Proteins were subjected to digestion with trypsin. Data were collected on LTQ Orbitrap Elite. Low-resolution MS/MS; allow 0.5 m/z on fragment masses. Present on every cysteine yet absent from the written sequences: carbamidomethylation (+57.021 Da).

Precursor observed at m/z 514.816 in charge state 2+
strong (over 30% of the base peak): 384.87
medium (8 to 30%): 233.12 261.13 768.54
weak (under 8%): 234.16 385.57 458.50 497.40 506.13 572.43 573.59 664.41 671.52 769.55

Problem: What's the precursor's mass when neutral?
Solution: Mass (neutral) 1027.617 Da, computed as (m/z − 1.00728) × 2.

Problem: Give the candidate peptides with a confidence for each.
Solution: LFPVNIGIR (0.99)

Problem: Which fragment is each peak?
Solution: 233.12 (a2+), 261.13 (b2+), 384.87 (y7++), 768.54 (y7+), 769.55 (y7+ M+1)

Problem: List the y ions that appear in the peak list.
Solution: y7.

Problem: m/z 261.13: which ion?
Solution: For m/z 261.13, the assignment is b2+: the first 2 residues (LF), charge 1+.